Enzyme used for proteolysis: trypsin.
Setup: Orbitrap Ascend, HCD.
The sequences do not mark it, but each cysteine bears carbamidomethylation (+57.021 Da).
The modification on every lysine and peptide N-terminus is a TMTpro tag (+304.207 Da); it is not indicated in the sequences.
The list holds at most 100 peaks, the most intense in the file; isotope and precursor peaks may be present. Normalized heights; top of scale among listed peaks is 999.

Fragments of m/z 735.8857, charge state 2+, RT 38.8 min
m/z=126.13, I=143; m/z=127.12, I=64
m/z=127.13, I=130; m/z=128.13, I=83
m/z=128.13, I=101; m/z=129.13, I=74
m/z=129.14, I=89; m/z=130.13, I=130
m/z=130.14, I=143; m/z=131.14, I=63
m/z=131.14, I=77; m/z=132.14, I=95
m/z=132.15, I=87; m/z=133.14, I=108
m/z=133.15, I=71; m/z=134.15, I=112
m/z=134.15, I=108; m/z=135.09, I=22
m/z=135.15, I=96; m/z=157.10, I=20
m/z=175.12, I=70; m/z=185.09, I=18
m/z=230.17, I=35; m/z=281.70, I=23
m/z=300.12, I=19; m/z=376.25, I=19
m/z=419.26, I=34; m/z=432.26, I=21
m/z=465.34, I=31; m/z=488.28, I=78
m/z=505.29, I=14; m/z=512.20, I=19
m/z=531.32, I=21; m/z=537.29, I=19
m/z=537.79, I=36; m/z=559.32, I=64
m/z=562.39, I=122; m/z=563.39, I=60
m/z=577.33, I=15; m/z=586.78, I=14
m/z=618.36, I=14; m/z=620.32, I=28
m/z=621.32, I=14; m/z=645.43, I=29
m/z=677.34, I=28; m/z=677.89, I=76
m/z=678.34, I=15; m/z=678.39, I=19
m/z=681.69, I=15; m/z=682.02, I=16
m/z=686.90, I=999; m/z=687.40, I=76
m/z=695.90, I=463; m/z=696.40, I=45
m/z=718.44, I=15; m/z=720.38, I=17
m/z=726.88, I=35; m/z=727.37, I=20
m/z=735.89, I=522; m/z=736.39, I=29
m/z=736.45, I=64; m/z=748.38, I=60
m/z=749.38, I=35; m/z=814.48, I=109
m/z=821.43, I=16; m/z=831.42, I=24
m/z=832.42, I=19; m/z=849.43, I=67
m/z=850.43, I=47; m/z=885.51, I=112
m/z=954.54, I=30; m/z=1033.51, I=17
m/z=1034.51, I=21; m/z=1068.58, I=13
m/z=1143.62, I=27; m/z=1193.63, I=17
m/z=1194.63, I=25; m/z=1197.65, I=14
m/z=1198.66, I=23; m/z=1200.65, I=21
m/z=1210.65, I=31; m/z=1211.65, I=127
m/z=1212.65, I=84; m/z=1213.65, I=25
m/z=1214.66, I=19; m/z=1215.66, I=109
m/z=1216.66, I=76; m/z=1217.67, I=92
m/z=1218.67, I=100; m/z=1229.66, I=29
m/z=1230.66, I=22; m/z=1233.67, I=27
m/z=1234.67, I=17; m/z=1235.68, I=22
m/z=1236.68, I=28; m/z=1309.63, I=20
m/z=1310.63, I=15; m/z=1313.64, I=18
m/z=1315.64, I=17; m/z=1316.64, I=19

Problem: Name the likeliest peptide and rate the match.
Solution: NS[Phospho]APVSVSAVR - confident

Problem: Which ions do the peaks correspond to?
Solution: y(1) at 175.12, y(4) at 432.26, y(5) at 531.32, y(6) at 618.36, y(8) at 814.48, y(9) at 885.51, b(1) at 419.26, y(10)-H3PO4 at 954.54, b(2)-H3PO4 at 488.28, b(3)-H3PO4 at 559.32, p-H3PO4 2+ at 686.90, p-H2O 2+ at 726.88, p-NH3 2+ at 727.37, p 2+ at 735.89, tag reporter at 126.13, tag reporter at 127.12, tag reporter at 127.13, tag reporter at 128.13, tag reporter at 128.13, tag reporter at 129.13, tag reporter at 129.14, tag reporter at 130.13, tag reporter at 130.14, tag reporter at 131.14, tag reporter at 131.14, tag reporter at 132.14, tag reporter at 132.15, tag reporter at 133.14, tag reporter at 133.15, tag reporter at 134.15, tag reporter at 134.15, tag reporter at 135.15, p-H3PO4 2+ isotope at 687.40, p 2+ isotope at 736.39